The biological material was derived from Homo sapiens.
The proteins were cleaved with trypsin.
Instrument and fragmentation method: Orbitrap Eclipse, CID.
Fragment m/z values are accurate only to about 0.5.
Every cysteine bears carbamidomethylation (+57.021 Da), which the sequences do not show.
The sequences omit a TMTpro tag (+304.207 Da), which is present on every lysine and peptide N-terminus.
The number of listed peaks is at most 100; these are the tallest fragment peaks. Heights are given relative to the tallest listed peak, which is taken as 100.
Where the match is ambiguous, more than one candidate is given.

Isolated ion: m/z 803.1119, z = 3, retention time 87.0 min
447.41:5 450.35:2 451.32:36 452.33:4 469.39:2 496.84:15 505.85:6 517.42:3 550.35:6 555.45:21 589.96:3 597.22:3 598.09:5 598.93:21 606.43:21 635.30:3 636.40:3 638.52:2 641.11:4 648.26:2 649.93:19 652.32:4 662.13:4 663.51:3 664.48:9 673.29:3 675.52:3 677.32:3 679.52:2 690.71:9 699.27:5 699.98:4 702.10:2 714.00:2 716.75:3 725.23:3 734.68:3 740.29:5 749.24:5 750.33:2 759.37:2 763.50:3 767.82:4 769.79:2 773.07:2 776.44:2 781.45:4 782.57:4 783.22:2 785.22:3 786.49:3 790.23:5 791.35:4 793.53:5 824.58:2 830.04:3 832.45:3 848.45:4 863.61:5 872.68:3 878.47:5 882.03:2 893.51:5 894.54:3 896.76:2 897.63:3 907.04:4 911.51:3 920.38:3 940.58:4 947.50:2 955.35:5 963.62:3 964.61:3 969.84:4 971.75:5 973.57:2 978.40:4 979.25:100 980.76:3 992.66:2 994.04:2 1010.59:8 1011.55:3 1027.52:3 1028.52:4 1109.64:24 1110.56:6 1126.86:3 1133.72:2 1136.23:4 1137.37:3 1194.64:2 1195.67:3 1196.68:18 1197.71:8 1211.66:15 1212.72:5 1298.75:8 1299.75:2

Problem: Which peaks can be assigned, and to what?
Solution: 451.32 = y1, 452.33 = y1 13C, 517.42 = b2, 550.35 = y2, 555.45 = b7++, 598.93 = b8++, 606.43 = y8++, 649.93 = y9++, 664.48 = y3, 677.32 = b3, 793.53 = y4, 893.51 = b5-H2O, 894.54 = b5-H2O 13C, 911.51 = b5, 940.58 = y5, 979.25 = b15++, 1010.59 = b6, 1011.55 = b6 13C, 1027.52 = y6, 1109.64 = b7, 1110.56 = b7 13C, 1196.68 = b8, 1197.71 = b8 13C, 1211.66 = y8, 1212.72 = y8 13C, 1298.75 = y9, 1299.75 = y9 13C

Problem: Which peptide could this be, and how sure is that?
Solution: LVCFSVVSPSSFENVK
Confidence in the match: 0.99
Alternatives: none in contention

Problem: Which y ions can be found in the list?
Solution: y1, y2, y3, y4, y5, y6, y8 and y9.

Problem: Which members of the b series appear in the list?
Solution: b2, b3, b5, b6, b7, b8 and b15.

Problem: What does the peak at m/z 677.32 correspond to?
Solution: The peak at m/z 677.32 is b3: the first 3 residues (LVC), charge 1+.